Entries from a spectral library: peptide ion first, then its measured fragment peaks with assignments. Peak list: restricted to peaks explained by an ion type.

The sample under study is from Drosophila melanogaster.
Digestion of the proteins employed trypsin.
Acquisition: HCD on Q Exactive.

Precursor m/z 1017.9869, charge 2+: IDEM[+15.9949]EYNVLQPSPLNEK
101.071	19	immonium Q
129.102	10	y1-H2O
130.086	10	y1-NH3
136.076	9	immonium Y
147.112	14	y1
211.107	10	b2-H2O
229.118	10	b2
325.187	10	internal PLN
358.162	10	b3
390.200	20	y3
392.111	8	internal DEM[+15.9949]
454.230	7	internal PLNE
505.192	8	b4
521.151	10	internal DEM[+15.9949]E
583.309	11	y5-NH3
600.334	53	y5
687.364	7	y6
766.414	19	y7-H2O
767.404	13	y7-NH3
784.418	100	y7
895.457	32	y8-NH3
1008.517	7	y9-NH3
1010.409	9	b8
1025.567	18	y9
1124.614	9	y10
1221.656	12	y11-NH3
1238.675	13	y11
Chance of being right: 99%